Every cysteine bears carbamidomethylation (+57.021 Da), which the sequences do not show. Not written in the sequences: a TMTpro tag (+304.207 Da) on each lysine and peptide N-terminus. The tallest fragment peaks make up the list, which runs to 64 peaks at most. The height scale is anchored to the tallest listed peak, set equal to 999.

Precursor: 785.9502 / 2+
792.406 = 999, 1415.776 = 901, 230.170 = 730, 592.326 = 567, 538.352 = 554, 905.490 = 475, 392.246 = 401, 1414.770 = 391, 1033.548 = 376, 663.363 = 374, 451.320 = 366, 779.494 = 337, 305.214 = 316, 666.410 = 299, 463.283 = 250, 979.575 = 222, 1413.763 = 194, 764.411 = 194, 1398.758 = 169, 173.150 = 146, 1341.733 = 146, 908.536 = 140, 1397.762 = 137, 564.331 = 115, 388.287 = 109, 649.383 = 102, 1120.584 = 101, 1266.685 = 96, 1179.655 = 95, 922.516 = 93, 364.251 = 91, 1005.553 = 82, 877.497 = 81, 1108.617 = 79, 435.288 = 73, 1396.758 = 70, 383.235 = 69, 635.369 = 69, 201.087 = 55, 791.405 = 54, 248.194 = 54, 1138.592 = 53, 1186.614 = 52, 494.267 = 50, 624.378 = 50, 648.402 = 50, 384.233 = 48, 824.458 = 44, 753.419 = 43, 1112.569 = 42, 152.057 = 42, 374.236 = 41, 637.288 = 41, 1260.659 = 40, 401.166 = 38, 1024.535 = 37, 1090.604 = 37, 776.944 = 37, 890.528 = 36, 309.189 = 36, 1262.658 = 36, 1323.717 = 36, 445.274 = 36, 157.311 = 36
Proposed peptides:
* SAEAELQSK - near certain
Mods: only the fixed ones
Molecular formula: C55[13C]14H117N13[15N]4O23
Calculated monoisotopic mass: 1569.8859 Da
Mass error: -0.1 ppm
Protein match: Plectin (PLEC, Q15149)
Position in protein: 1710-1718
Observed mass: 1569.886 Da
Order taken from the database: none
Assigned peaks: [(451.32, "y1"), (538.35, "y2"), (666.41, "y3"), (779.49, "y4"), (908.54, "y5"), (979.58, "y6"), (1108.62, "y7"), (1179.66, "y8"), (392.25, "b1"), (463.28, "b2"), (592.33, "b3"), (663.36, "b4"), (792.41, "b5"), (905.49, "b6"), (1033.55, "b7"), (1120.58, "b8"), (648.40, "y3-H2O"), (649.38, "y3-NH3"), (890.53, "y5-H2O"), (1090.60, "y7-H2O"), (445.27, "b2-H2O"), (364.25, "a1"), (435.29, "a2"), (564.33, "a3"), (635.37, "a4"), (764.41, "a5"), (877.50, "a6"), (1005.55, "a7"), (776.94, "parent-H2O 2+"), (201.09, "internal-AE"), (401.17, "internal-AEAE"), (305.21, "cleaved tag")]

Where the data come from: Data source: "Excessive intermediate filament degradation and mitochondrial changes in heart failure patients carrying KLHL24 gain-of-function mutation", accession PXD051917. Origin (species): Homo sapiens. Enzyme used for proteolysis: trypsin. Measured on Orbitrap Exploris 480 (HCD).